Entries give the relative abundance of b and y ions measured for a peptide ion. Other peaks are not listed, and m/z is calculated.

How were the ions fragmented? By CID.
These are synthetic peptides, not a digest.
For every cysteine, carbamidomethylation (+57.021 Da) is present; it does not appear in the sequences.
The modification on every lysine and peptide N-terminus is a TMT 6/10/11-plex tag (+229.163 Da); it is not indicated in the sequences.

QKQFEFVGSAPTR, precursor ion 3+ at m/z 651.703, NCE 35
mz = 344.193; relInt = 4; ann = y7(2+) / mz = 358.229; relInt = 16; ann = b1 / mz = 373.219; relInt = 5; ann = y3 / mz = 422.276; relInt = 22; ann = b3(2+)
mz = 444.257; relInt = 4; ann = y4 / mz = 482.248; relInt = 5; ann = y9(2+) / mz = 495.810; relInt = 25; ann = b4(2+) / mz = 531.289; relInt = 5; ann = y5
mz = 560.332; relInt = 100; ann = b5(2+) / mz = 588.310; relInt = 40; ann = y6 / mz = 619.812; relInt = 15; ann = y11(2+) / mz = 633.866; relInt = 52; ann = b6(2+)
mz = 683.400; relInt = 43; ann = b7(2+) / mz = 687.378; relInt = 20; ann = y7 / mz = 711.911; relInt = 17; ann = b8(2+) / mz = 715.487; relInt = 2; ann = b2
mz = 755.427; relInt = 29; ann = b9(2+) / mz = 790.945; relInt = 30; ann = b10(2+) / mz = 798.441; relInt = 13; ann = y12(2+) / mz = 834.447; relInt = 29; ann = y8
mz = 843.545; relInt = 2; ann = b3 / mz = 889.996; relInt = 35; ann = b12(2+) / mz = 963.489; relInt = 13; ann = y9 / mz = 1110.558; relInt = 7; ann = y10
mz = 1119.656; relInt = 2; ann = b5 / mz = 1238.616; relInt = 3; ann = y11 / mz = 1266.725; relInt = 1; ann = b6

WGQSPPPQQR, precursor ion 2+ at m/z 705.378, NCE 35
mz = 303.178; relInt = 2; ann = y2 / mz = 416.250; relInt = 24; ann = b1 / mz = 469.246; relInt = 1; ann = y8(2+) / mz = 473.271; relInt = 12; ann = b2
mz = 528.289; relInt = 9; ann = y4 / mz = 601.330; relInt = 43; ann = b3 / mz = 625.342; relInt = 18; ann = y5 / mz = 688.362; relInt = 100; ann = b4
mz = 722.394; relInt = 86; ann = y6 / mz = 785.414; relInt = 4; ann = b5 / mz = 809.426; relInt = 35; ann = y7 / mz = 882.467; relInt = 3; ann = b6
mz = 937.485; relInt = 8; ann = y8 / mz = 979.520; relInt = 1; ann = b7 / mz = 994.506; relInt = 53; ann = y9 / mz = 1107.578; relInt = 13; ann = b8
mz = 1235.637; relInt = 13; ann = b9

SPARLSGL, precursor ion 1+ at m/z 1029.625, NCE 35
mz = 317.202; relInt = 28; ann = b1 / mz = 414.255; relInt = 3; ann = b2 / mz = 485.292; relInt = 24; ann = b3 / mz = 545.341; relInt = 14; ann = y5
mz = 616.378; relInt = 5; ann = y6 / mz = 641.393; relInt = 99; ann = b4 / mz = 713.430; relInt = 100; ann = y7 / mz = 754.477; relInt = 20; ann = b5
mz = 841.509; relInt = 25; ann = b6 / mz = 898.531; relInt = 92; ann = b7

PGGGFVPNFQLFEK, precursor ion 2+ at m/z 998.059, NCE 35
mz = 376.276; relInt = 13; ann = y1 / mz = 384.244; relInt = 2; ann = b2 / mz = 441.266; relInt = 3; ann = b3 / mz = 498.287; relInt = 8; ann = b4
mz = 505.318; relInt = 6; ann = y2 / mz = 645.356; relInt = 40; ann = b5 / mz = 652.387; relInt = 14; ann = y3 / mz = 744.424; relInt = 61; ann = b6
mz = 765.471; relInt = 8; ann = y4 / mz = 893.529; relInt = 7; ann = y5 / mz = 955.520; relInt = 5; ann = b8 / mz = 1040.598; relInt = 4; ann = y6
mz = 1102.588; relInt = 4; ann = b9 / mz = 1154.641; relInt = 4; ann = y7 / mz = 1230.647; relInt = 7; ann = b10 / mz = 1251.693; relInt = 100; ann = y8
mz = 1343.731; relInt = 10; ann = b11 / mz = 1350.762; relInt = 11; ann = y9 / mz = 1490.799; relInt = 8; ann = b12 / mz = 1497.830; relInt = 4; ann = y10
mz = 1554.852; relInt = 4; ann = y11 / mz = 1611.873; relInt = 3; ann = y12 / mz = 1619.842; relInt = 14; ann = b13 / mz = 1668.895; relInt = 3; ann = y13

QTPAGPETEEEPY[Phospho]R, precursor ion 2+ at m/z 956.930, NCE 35
mz = 358.229; relInt = 68; ann = b1 / mz = 418.149; relInt = 5; ann = y2 / mz = 459.276; relInt = 95; ann = b2 / mz = 515.201; relInt = 100; ann = y3
mz = 556.329; relInt = 5; ann = b3 / mz = 566.713; relInt = 3; ann = y8(2+) / mz = 627.366; relInt = 79; ann = b4 / mz = 644.244; relInt = 4; ann = y4
mz = 684.388; relInt = 38; ann = b5 / mz = 727.795; relInt = 3; ann = y12(2+) / mz = 773.287; relInt = 17; ann = y5 / mz = 778.319; relInt = 8; ann = y13(2+)
mz = 781.441; relInt = 3; ann = b6 / mz = 902.329; relInt = 7; ann = y6 / mz = 910.483; relInt = 54; ann = b7 / mz = 1003.377; relInt = 47; ann = y7
mz = 1011.531; relInt = 12; ann = b8 / mz = 1132.419; relInt = 6; ann = y8 / mz = 1140.573; relInt = 39; ann = b9 / mz = 1229.472; relInt = 30; ann = y9
mz = 1269.616; relInt = 72; ann = b10 / mz = 1286.494; relInt = 51; ann = y10 / mz = 1357.531; relInt = 51; ann = y11 / mz = 1398.659; relInt = 90; ann = b11
mz = 1454.583; relInt = 99; ann = y12 / mz = 1555.631; relInt = 19; ann = y13 / mz = 1738.741; relInt = 10; ann = b13

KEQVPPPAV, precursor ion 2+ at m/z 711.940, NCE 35
mz = 286.176; relInt = 5; ann = y3 / mz = 383.229; relInt = 18; ann = y4 / mz = 472.302; relInt = 6; ann = b4(2+) / mz = 480.282; relInt = 72; ann = y5
mz = 520.829; relInt = 11; ann = b5(2+) / mz = 569.355; relInt = 9; ann = b6(2+) / mz = 587.428; relInt = 1; ann = b1 / mz = 617.882; relInt = 2; ann = b7(2+)
mz = 653.400; relInt = 15; ann = b8(2+) / mz = 844.529; relInt = 6; ann = b3 / mz = 943.598; relInt = 100; ann = b4 / mz = 1040.651; relInt = 5; ann = b5

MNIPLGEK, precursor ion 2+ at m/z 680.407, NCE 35
mz = 361.211; relInt = 9; ann = b1 / mz = 376.276; relInt = 15; ann = y1 / mz = 475.254; relInt = 47; ann = b2 / mz = 505.318; relInt = 3; ann = y2
mz = 562.340; relInt = 16; ann = y3 / mz = 588.338; relInt = 47; ann = b3 / mz = 685.390; relInt = 2; ann = b4 / mz = 772.477; relInt = 100; ann = y5
mz = 798.474; relInt = 7; ann = b5 / mz = 855.496; relInt = 2; ann = b6 / mz = 885.561; relInt = 9; ann = y6 / mz = 984.539; relInt = 10; ann = b7
mz = 999.604; relInt = 15; ann = y7

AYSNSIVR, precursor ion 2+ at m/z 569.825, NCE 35
mz = 175.119; relInt = 26; ann = y1 / mz = 274.187; relInt = 6; ann = y2 / mz = 301.207; relInt = 30; ann = b1 / mz = 387.271; relInt = 4; ann = y3
mz = 419.725; relInt = 1; ann = y7(2+) / mz = 464.271; relInt = 20; ann = b2 / mz = 474.303; relInt = 9; ann = y4 / mz = 551.303; relInt = 16; ann = b3
mz = 588.346; relInt = 8; ann = y5 / mz = 665.346; relInt = 25; ann = b4 / mz = 675.378; relInt = 29; ann = y6 / mz = 752.378; relInt = 83; ann = b5
mz = 838.442; relInt = 67; ann = y7 / mz = 865.462; relInt = 100; ann = b6 / mz = 964.530; relInt = 73; ann = b7

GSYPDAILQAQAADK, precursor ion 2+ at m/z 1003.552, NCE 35
mz = 287.192; relInt = 1; ann = b1 / mz = 374.224; relInt = 12; ann = b2 / mz = 376.276; relInt = 44; ann = y1 / mz = 491.303; relInt = 10; ann = y2
mz = 537.287; relInt = 28; ann = b3 / mz = 562.340; relInt = 12; ann = y3 / mz = 633.377; relInt = 16; ann = y4 / mz = 634.340; relInt = 4; ann = b4
mz = 749.367; relInt = 100; ann = b5 / mz = 761.435; relInt = 10; ann = y5 / mz = 820.404; relInt = 29; ann = b6 / mz = 832.473; relInt = 29; ann = y6
mz = 933.488; relInt = 36; ann = b7 / mz = 960.531; relInt = 18; ann = y7 / mz = 1046.572; relInt = 20; ann = b8 / mz = 1073.615; relInt = 37; ann = y8
mz = 1174.631; relInt = 21; ann = b9 / mz = 1186.699; relInt = 13; ann = y9 / mz = 1245.668; relInt = 11; ann = b10 / mz = 1257.736; relInt = 64; ann = y10
mz = 1372.763; relInt = 3; ann = y11 / mz = 1373.726; relInt = 13; ann = b11 / mz = 1444.763; relInt = 8; ann = b12 / mz = 1469.816; relInt = 33; ann = y12
mz = 1515.800; relInt = 6; ann = b13 / mz = 1630.827; relInt = 32; ann = b14 / mz = 1632.879; relInt = 6; ann = y13 / mz = 1719.911; relInt = 2; ann = y14

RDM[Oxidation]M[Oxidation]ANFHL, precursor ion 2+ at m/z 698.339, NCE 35
mz = 269.161; relInt = 10; ann = y2 / mz = 386.271; relInt = 5; ann = b1 / mz = 416.229; relInt = 3; ann = y3 / mz = 490.728; relInt = 3; ann = b6(2+)
mz = 501.298; relInt = 29; ann = b2 / mz = 505.707; relInt = 5; ann = y8(2+) / mz = 530.272; relInt = 3; ann = y4 / mz = 564.262; relInt = 11; ann = b7(2+)
mz = 601.309; relInt = 100; ann = y5 / mz = 632.792; relInt = 78; ann = b8(2+) / mz = 648.334; relInt = 8; ann = b3 / mz = 748.345; relInt = 2; ann = y6
mz = 795.369; relInt = 2; ann = b4 / mz = 866.406; relInt = 3; ann = b5 / mz = 895.380; relInt = 19; ann = y7 / mz = 980.449; relInt = 6; ann = b6
mz = 1010.407; relInt = 4; ann = y8 / mz = 1127.518; relInt = 16; ann = b7